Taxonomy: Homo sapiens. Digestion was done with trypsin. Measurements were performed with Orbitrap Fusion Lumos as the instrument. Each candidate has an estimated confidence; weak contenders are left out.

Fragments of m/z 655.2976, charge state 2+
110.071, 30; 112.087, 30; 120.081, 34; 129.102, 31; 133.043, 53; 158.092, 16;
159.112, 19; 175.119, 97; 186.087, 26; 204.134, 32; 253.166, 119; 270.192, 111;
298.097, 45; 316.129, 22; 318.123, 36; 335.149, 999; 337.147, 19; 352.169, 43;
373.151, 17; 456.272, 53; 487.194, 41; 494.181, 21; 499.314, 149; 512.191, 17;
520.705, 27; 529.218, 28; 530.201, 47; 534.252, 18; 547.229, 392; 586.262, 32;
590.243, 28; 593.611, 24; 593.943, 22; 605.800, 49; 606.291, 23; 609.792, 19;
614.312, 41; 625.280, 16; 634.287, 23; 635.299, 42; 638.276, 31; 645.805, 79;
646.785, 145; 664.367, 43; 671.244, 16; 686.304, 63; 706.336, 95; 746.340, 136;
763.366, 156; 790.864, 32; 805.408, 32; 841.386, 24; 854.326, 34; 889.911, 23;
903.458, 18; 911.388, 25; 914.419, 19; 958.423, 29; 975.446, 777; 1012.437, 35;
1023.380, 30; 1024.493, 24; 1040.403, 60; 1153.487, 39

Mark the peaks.
y1 175.119
y2 335.149
y4 547.229
y5 2+ 352.169
y6 854.326
y7 1040.403
y7 2+ 520.705
b2 270.192
b3 456.272
b5 763.366
b7 975.446
y1-NH3 158.092
y2-NH3 318.123
y4-H2O 529.218
y4-NH3 530.201
y5-NH3 686.304
y7-NH3 1023.380
y7-NH3 2+ 512.191
b2-NH3 253.166
b4-NH3 590.243
b5-NH3 746.340
b7-NH3 958.423
precursor-NH3 2+ 646.785
int. RWC(+47.98) 494.181
immonium R-NH3 112.087
immonium C(cam) 133.043

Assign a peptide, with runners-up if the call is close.
  IRWC(+47.98)RPDC(+57.02)R	probable, 90%

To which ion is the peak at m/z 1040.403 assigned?
The ion y7 accounts for m/z 1040.403: the last 7 residues (WCRPDCR), charge 1+.

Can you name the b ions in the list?
b2, b3, b5 and b7.

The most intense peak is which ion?
m/z 335.149 is y2: the last 2 residues (CR), charge 1+.